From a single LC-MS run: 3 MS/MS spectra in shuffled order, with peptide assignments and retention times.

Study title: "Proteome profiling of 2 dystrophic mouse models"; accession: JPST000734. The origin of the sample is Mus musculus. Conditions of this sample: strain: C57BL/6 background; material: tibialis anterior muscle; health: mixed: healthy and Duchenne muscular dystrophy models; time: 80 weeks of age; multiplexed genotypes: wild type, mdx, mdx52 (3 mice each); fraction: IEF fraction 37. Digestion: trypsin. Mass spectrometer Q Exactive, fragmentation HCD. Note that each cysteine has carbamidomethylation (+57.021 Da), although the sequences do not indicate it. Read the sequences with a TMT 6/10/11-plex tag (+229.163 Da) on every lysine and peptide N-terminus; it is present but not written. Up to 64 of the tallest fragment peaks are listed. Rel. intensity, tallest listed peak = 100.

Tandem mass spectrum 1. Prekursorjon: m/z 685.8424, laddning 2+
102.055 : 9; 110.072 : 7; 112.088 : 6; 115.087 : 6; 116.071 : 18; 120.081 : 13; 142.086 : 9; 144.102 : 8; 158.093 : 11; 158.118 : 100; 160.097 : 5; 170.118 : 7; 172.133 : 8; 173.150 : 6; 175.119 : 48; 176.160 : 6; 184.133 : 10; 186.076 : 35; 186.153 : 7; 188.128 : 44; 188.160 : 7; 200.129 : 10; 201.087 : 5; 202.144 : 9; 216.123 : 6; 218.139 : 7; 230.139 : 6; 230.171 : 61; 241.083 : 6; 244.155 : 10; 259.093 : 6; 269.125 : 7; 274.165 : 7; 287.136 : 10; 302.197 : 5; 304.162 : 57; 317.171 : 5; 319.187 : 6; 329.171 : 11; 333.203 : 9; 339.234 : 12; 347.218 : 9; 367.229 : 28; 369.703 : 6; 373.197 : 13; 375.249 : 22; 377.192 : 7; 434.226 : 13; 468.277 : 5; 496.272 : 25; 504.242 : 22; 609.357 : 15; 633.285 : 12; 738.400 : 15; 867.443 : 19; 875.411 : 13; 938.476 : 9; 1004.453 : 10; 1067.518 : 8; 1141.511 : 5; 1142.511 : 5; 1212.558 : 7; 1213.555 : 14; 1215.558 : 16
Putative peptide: HELEEAEER 99%
Ions assigned:
y(1): 175.119
y(2): 304.162
y(4): 504.242
y(5): 633.285
y(7): 875.411
y(8): 1004.453
b(1): 367.229
b(2): 496.272
b(3): 609.357
b(4): 738.400
b(4)²⁺: 369.703
b(5): 867.443
b(5)²⁺: 434.226
b(6): 938.476
b(7): 1067.518
y(1)-NH3: 158.093
y(2)-NH3: 287.136
a(1): 339.234
a(2): 468.277
E immonium: 102.055
H immonium: 110.072
R-NH3 immonium: 112.088
tag ion: 230.171
Retention time: 17.3 min

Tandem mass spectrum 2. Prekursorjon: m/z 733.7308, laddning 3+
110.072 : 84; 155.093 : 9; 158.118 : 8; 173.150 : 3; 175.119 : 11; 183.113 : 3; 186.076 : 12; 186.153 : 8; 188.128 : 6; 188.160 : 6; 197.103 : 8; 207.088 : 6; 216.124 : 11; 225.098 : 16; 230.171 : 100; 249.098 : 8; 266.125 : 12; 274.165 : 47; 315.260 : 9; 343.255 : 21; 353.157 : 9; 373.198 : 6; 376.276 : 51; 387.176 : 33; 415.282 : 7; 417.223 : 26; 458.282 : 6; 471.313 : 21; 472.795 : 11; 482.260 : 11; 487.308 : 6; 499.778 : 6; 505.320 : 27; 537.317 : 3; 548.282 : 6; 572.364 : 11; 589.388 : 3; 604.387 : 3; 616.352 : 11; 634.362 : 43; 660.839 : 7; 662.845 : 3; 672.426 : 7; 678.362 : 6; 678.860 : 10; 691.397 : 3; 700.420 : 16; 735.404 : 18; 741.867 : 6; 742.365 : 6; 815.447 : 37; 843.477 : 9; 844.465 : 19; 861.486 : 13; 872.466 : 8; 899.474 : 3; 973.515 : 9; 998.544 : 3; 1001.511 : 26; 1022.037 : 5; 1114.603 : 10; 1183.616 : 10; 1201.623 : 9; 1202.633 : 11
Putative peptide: LQTQN[Deamidated]GELSHQVEEK 99%
Ions assigned:
y(1): 376.276
y(2): 505.320
y(3): 634.362
y(5): 861.486
y(6): 998.544
y(6)²⁺: 499.778
b(1): 343.255
b(2): 471.313
b(3): 572.364
b(4): 700.420
b(5): 815.447
b(6): 872.466
b(7): 1001.511
b(8): 1114.603
b(9): 1201.623
y(2)-H2O: 487.308
y(3)-H2O: 616.352
y(5)-H2O: 843.477
y(5)-NH3: 844.465
y(11)-NH3²⁺: 741.867
b(9)-H2O: 1183.616
b(10)-H2O²⁺: 660.839
a(1): 315.260
a(4): 672.426
a(7): 973.515
int(SH-CO): 197.103
int(SH-H2O): 207.088
int(SH): 225.098
int(HQ): 266.125
int(SHQ): 353.157
H immonium: 110.072
tag ion: 230.171
y(11)-NH3²⁺ isotope: 742.365
b(9) isotope: 1202.633
Retention time: 33.1 min

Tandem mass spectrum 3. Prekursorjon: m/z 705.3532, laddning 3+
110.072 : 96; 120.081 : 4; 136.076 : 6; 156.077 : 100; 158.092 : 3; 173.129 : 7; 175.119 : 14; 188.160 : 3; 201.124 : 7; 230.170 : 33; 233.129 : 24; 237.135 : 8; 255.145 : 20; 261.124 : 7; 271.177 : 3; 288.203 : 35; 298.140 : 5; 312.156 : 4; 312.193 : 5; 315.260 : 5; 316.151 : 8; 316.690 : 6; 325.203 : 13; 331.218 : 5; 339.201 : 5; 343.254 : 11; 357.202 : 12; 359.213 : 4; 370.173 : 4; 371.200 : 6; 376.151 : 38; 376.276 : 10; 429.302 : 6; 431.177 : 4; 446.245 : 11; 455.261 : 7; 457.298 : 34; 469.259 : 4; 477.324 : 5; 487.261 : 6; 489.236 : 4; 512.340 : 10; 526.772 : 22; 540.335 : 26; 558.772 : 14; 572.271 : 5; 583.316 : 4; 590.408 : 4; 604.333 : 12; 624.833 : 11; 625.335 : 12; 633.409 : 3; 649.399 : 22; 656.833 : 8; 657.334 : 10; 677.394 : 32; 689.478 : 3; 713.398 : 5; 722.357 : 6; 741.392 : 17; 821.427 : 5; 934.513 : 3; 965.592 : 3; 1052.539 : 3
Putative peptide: LNM[Oxidation]HPYDLTVDSLDVH 99%
Ions assigned:
y(1): 156.077
y(2): 255.145
y(3): 370.173
b(1): 343.254
b(2): 457.298
b(3): 604.333
b(4): 741.392
b(4)²⁺: 371.200
b(7)²⁺: 558.772
y(2)-H2O: 237.135
y(4)-H2O²⁺: 233.129
b(3)-CH4SO: 540.335
b(4)-CH4SO: 677.394
b(5)-NH3: 821.427
b(7)-CH4SO: 1052.539
b(9)-H2O²⁺: 656.833
a(1): 315.260
a(2): 429.302
a(4): 713.398
int(TV-CO): 173.129
int(TV): 201.124
int(PY): 261.124
int(TVD-H2O): 298.140
int(TVD): 316.151
int(PYD): 376.151
int(DSLD): 431.177
int(PYDL): 489.236
H immonium: 110.072
Y immonium: 136.076
tag ion: 230.170
b(9)-H2O²⁺ isotope: 657.334
Retention time: 47.0 min